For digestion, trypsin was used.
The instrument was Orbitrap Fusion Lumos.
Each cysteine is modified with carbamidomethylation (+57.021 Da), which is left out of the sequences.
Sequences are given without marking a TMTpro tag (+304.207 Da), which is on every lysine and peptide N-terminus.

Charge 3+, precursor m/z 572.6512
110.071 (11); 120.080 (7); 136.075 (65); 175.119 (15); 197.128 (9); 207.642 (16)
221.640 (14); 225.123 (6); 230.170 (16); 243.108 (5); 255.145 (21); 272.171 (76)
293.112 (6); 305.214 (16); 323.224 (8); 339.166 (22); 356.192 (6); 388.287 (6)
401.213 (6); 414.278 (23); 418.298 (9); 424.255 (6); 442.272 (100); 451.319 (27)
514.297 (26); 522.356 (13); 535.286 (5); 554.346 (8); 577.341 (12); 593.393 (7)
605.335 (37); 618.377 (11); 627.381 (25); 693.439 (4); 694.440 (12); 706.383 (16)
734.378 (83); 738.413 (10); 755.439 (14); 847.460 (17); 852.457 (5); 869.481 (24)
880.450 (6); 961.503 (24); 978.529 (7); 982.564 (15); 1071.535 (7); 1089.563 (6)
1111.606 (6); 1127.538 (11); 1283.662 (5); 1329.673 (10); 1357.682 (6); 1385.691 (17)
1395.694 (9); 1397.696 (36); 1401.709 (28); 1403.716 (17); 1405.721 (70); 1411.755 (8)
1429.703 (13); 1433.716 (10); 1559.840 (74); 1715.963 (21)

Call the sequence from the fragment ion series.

Precursor (3+) at m/z 572.6512: neutral mass 1714.932 Da.

y ions: C-terminus first, starting mass water plus a proton (19.018):
y1 175.119: +156.101 = R
y2 272.171: +97.052 = P
y3 401.213: +129.042 = E
y4 514.297: +113.084 = L/I
y5 627.381: +113.084 = L/I
y6 755.439: +128.058 = Q
y7 869.481: +114.042 = N
y8 982.564: +113.083 = L/I
y9 1111.606: +129.042 = E
Intact peptide (MH+) less the final y ion: 604.33 = a gap consistent with H + Y, or N + W, after taking off the terminal +304.21

b ions read from the N-terminal end; the starting point is a proton (1.007):
b1 442.272: +441.265 = H with the terminal +304.21
b2 605.335: +163.063 = Y
b3 734.378: +129.043 = E
b4 847.460: +113.082 = L/I
b5 961.503: +114.043 = N
b6 1089.563: +128.060 = Q

The peptide comes out as HYELNQLLEPR, calculated mass 1714.933 Da. Telling L from I takes more than these masses.

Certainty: confident
Fragment ions: 442.272 [b1], 734.378 [b3], 272.171 [y2], 136.075 [immonium Y], 605.335 [b2], 514.297 [y4], 627.381 [y5], 869.481 [y7], 961.503 [b5], 414.278 [a1], 255.145 [y2-NH3], 847.460 [b4], 706.383 [a3], 305.214 [intact tag], 175.119 [y1], 982.564 [y8], 755.439 [y6], 221.640 [b1++], 577.341 [a2], 110.071 [immonium H], 738.413 [y6-NH3], 1089.563 [b6], 356.192 [internal-LNQ], 293.112 [internal-YE], 401.213 [y3], 1111.606 [y9], 852.457 [y7-NH3], 243.108 [internal-NQ]